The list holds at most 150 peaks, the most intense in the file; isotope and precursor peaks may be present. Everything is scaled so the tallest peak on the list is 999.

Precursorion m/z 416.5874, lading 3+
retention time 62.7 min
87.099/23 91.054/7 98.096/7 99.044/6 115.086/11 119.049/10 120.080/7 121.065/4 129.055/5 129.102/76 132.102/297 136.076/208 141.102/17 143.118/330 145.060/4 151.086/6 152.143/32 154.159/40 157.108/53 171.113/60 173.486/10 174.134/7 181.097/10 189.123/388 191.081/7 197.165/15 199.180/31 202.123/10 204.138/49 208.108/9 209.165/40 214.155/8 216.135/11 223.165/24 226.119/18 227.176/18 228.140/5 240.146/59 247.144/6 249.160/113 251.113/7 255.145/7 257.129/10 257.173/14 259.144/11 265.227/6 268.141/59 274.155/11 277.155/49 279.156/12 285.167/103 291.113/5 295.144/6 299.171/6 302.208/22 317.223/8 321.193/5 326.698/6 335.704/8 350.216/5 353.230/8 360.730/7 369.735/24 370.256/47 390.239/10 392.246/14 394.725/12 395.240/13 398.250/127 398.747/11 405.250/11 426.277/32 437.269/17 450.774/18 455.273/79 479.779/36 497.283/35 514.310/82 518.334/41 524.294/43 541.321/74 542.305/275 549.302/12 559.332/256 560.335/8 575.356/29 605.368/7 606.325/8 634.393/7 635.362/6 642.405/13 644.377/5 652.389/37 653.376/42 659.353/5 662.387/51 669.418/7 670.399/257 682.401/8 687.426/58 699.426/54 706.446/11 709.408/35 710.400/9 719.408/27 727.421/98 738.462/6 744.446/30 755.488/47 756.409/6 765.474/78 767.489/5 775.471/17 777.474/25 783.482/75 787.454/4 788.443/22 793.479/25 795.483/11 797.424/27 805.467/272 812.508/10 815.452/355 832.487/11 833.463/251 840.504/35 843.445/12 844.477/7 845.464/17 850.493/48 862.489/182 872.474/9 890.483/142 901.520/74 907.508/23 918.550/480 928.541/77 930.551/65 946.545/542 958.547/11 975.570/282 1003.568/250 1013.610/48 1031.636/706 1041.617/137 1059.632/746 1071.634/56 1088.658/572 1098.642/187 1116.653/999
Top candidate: RQLGSKYILGI
Probability correct: 99%
Molecular formula: C57H98N16O15; Calculated mass: 1246.7398 Da; Explained intensity: 69%; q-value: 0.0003; Protein match: 3-hydroxy-3-methylglutaryl-coenzyme A reductase (HMGCR, P04035); Protein positions: 84-94; Species: Homo sapiens; Neutral mass: 1246.740 Da; Order not shown by the fragments: R1-Q2
Peaks accounted for: b(10) = 1116.653; b(9) = 1059.632; a(9) = 1031.636; a(10) = 1088.658; b(8) = 946.545; a(8) = 918.550; y(2) = 189.123; b(7)-H2O = 815.452; y(1) = 132.102; b(5) = 542.305; a(7) = 805.467; b(6) = 670.399; b(7) = 833.463; imm. Y = 136.076; b(10)-H2O = 1098.642; b(9)-H2O = 1041.617; b(3) = 398.250; int(YI-CO) = 249.160; b(2) = 285.167; a(5) = 514.310; b(4) = 455.273; b(8)-H2O = 928.541; y(2)-H2O = 171.113; b(2)-NH3 = 268.141; int(YI) = 277.155; a(3) = 370.256; b(5)-H2O = 524.294; b(6)-NH3 = 653.376; int(KYIL) = 518.334; b(6)-H2O = 652.389; int(IL-CO) = 199.180; y(7) = 793.479; y(3) = 302.208; int(IL) = 227.176; y(7)-H2O = 775.471; a(2) = 257.173; a(6) = 642.405; y(6) = 706.446; int(SK) = 216.135; y(8)-H2O = 832.487; int(KYI) = 405.250; int(YIL) = 390.239; b(6)++ = 335.704; b(6)-H2O++ = 326.698; int(QLG) = 299.171; b(4)++ = 228.140; int(GS) = 145.060

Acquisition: The sample is from Homo sapiens. Sample details: run type: fraction series; strain: SK-N-MC expressing HLA-A*02:01; material: cells; health: Ewing sarcoma; treatment: untreated; extract: HLA class I peptides (bb7.2 immunoprecipitation); fraction: 5. The workflow contained no protease digestion step. Mass spectrometer used: Orbitrap Fusion.